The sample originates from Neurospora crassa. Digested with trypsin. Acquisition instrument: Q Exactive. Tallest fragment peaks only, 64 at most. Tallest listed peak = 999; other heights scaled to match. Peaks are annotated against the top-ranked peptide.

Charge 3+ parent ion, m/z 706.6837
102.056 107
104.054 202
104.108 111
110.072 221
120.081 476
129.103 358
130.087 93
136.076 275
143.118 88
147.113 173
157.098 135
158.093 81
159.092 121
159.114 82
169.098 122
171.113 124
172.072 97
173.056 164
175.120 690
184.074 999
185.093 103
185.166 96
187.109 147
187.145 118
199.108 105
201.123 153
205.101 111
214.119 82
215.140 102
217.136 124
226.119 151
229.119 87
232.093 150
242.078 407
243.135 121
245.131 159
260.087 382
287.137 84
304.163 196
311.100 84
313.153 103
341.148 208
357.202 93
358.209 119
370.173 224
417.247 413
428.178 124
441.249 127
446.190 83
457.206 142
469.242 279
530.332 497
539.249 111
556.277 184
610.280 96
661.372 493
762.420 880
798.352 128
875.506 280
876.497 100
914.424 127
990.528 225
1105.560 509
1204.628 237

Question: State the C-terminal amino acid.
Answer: Arginine, i.e. R.

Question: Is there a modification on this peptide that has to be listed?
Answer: No modification to report.

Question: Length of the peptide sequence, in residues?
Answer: The peptide is 20 residues long.

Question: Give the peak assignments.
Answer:
175.120 → y(1)
304.163 → y(2)
417.247 → y(3)
530.332 → y(4)
661.372 → y(5)
762.420 → y(6)
875.506 → y(7)
990.528 → y(8)
1105.560 → y(9)
1204.628 → y(10)
173.056 → b(2)
260.087 → b(3)
446.190 → b(5)
914.424 → b(10)
158.093 → y(1)-NH3
287.137 → y(2)-NH3
242.078 → b(3)-H2O
341.148 → b(4)-H2O
428.178 → b(5)-H2O
232.093 → a(3)
157.098 → int. SP-CO
159.114 → int. SV-CO
169.098 → int. SV-H2O
171.113 → int. PT-CO
172.072 → int. GN
185.093 → int. SP
187.109 → int. SV
187.145 → int. LT-CO
199.108 → int. PT
201.123 → int. DL-CO
214.119 → int. NV
215.140 → int. LT
217.136 → int. ML-CO
229.119 → int. DL
243.135 → int. LE
245.131 → int. ML
370.173 → int. PTGN
469.242 → int. PTGNV
102.056 → imm E
104.054 → imm M

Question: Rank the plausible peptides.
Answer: DGSVSPTGNVVDDLTMLLER
Chance of being right: 0.99

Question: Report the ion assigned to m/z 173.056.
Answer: The peak at m/z 173.056 is assigned to b(2), which represents the first 2 residues (DG), charge 1+.

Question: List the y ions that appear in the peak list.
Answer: y1, y2, y3, y4, y5, y6, y7, y8, y9 and y10.

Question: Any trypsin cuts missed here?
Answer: No missed sites.

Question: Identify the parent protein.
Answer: Small ribosomal subunit protein uS4m (NAM9, Q7SA90), residues 319 to 338.